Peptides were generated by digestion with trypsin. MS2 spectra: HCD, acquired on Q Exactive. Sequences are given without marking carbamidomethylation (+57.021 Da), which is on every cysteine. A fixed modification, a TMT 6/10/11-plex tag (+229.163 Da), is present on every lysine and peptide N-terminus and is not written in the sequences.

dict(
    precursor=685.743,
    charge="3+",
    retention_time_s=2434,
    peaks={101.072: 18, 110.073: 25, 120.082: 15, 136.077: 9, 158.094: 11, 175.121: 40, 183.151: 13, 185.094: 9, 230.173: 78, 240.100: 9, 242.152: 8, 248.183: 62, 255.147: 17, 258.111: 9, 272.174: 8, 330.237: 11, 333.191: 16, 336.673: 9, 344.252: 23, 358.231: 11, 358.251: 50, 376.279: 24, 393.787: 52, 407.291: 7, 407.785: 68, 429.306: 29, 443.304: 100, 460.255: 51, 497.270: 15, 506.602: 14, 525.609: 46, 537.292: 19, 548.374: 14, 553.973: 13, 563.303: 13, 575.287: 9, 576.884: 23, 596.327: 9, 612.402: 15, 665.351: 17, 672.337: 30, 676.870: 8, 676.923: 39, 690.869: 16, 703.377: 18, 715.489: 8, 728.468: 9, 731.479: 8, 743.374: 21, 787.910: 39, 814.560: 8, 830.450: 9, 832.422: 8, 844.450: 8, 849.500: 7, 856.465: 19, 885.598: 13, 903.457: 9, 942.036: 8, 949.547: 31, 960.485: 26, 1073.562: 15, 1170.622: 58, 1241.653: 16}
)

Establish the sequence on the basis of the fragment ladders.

The precursor appears at m/z 685.743 with charge 3+; its neutral mass is 2054.207 Da.

Starting from water plus a proton (19.018), the y series reads from the C-terminus:
y1 175.121: +156.103 = R
y3 333.191: +158.070 = a gap consistent with A + S, or G + T
y ion 703.377: +370.186 = a gap, not read here
y ion 832.422: +129.045 = E
y ion 903.457: +71.035 = A
y ion 960.485: +57.028 = G
y ion 1073.562: +113.077 = L/I
y ion 1170.622: +97.060 = P
y ion 1241.653: +71.031 = A
Difference between MH+ and the last y ion: 813.56 = a gap, not read here

The b series goes from the N-terminus, and its starting value is a proton (1.007):
b1 358.231: +357.224 = Q with the terminal +229.16
b2 715.489: +357.258 = K(+229.16)
b3 814.560: +99.071 = V
b4 885.598: +71.038 = A

These steps get as far as QKVAPLGAE[370.186][158.070]R, leaving the gaps open. I and L are not distinguished.

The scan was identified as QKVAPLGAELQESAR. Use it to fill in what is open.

- LQE: calculated 370.185, observed 370.186
- SA: calculated 158.069, observed 158.070
The peptide's calculated mass is 2054.189 Da.

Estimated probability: 0.99
Labelled peaks: imm. Q = 101.072, y1-NH3 = 158.094, y1 = 175.121, intact tag = 230.173, int(QE-H2O) = 240.100, int(LQ) = 242.152, int(QE) = 258.111, a1 = 330.237, y3 = 333.191, b1 = 358.231, b2^2+ = 358.251, b3^2+ = 407.785, b4^2+ = 443.304, y10^2+ = 537.292, b6^2+ = 548.374, b7^2+ = 576.884, b8^2+ = 612.402, b9^2+ = 676.923, y6 = 703.377, b2 = 715.489, b3 = 814.560, y7 = 832.422, y14^2+ = 849.500, b4 = 885.598, y8 = 903.457, y9 = 960.485, y10 = 1073.562, y11 = 1170.622, y12 = 1241.653